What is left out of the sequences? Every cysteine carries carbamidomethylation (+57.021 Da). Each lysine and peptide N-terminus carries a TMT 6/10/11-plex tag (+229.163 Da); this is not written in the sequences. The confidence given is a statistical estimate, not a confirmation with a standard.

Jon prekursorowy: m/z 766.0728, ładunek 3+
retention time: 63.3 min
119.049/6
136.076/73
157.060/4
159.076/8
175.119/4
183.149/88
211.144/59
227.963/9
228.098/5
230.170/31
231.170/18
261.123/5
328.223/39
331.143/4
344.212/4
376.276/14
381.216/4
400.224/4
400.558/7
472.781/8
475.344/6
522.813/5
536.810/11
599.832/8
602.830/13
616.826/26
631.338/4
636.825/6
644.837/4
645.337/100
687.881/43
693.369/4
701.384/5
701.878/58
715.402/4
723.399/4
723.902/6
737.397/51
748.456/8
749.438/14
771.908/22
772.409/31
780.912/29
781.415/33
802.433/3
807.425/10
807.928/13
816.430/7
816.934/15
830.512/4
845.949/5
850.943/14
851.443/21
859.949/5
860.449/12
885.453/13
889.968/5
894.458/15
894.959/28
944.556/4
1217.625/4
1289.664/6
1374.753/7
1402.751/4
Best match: NKENQCGIASASSYPLV
P(correct): 99%
Elemental formula: C93[13C]8H164N24[15N]2O32S | Matched intensity: 75% | Order not shown by the fragments: K2-E3, S13-Y14, L16-V17
Fragment ions: y2 at 231.17 | y3 at 328.22 | y9 at 894.46 | b1 at 344.21 | b3 at 830.51 | b4 at 944.56 | b4^2 at 472.78 | b5^2 at 536.81 | b6^2 at 616.83 | b7 at 1289.66 | b7^2 at 645.34 | b8 at 1402.75 | b8^2 at 701.88 | b9^2 at 737.40 | b10^2 at 780.91 | b11^2 at 816.43 | b12^2 at 859.95 | b7-17^2 at 636.83 | b8-17^2 at 693.37 | b10-18^2 at 771.91 | b11-18^2 at 807.43 | b12-18^2 at 850.94 | a8 at 1374.75 | AS internal at 159.08 | PL-28 internal at 183.15 | PL internal at 211.14 | YP internal at 261.12 | CGI internal at 331.14 | Y immonium at 136.08 | tag ion at 230.17 | b10-18^2 M+1 at 772.41 | b10^2 M+1 at 781.42 | b11-18^2 M+1 at 807.93 | b12-18^2 M+1 at 851.44

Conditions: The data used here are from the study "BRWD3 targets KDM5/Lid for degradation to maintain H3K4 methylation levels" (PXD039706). The sample was sourced from Drosophila melanogaster. The sample: material: embryos; time: 18-24 h after egg laying; extract: anti-HA immunoprecipitation; mixed conditions: BRWD3-HA IP and Oregon-R control IP, 3 replicates each. Protease for the digest: trypsin. Acquisition: HCD on Orbitrap Fusion.